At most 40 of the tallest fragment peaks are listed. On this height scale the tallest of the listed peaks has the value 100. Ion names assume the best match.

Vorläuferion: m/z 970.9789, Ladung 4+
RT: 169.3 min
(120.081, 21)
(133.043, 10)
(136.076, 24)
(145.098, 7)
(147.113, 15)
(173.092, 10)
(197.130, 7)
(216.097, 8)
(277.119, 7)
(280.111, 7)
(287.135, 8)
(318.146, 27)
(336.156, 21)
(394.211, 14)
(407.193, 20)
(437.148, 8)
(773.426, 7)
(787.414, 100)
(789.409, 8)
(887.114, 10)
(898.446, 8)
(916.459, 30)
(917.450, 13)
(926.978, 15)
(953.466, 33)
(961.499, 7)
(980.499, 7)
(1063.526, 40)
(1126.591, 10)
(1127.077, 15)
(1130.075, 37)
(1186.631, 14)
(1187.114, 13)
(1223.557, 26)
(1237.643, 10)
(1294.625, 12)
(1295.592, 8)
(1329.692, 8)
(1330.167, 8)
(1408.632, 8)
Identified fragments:
- 120.081: imm F
- 133.043: imm C(cam)
- 136.076: imm Y
- 145.098: a(2)
- 147.113: y(1)
- 173.092: b(2)
- 197.130: internal PV
- 216.097: internal TN
- 277.119: internal FE
- 287.135: internal TNA
- 318.146: b(3)-H2O
- 336.156: b(3)
- 394.211: y(7)++
- 407.193: b(4)
- 437.148: internal C[Carbamidomethyl]FE
- 787.414: y(7)
- 898.446: y(8)-H2O
- 916.459: y(8)
- 980.499: b(18)++
- 1063.526: y(9)
- 1130.075: b(21)++
- 1223.557: y(10)
- 1408.632: y(12)
Best match: ATYAPVISAEKAYHEQLSVAEITNAC[Carbamidomethyl]FEPANQMVK (confidence 90%)
PTMs: carbamidomethylation on C26 | Monoisotopic mass: 3879.8812 Da | Share of listed intensity explained: 70% | Bonds covered: 11 of 34

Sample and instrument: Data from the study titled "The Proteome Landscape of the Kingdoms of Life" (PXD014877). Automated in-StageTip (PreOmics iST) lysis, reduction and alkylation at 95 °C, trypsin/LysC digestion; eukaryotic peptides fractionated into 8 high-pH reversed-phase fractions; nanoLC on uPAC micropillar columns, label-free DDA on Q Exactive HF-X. Peptides were generated by digestion with trypsin. Peptide fragmentation: HCD.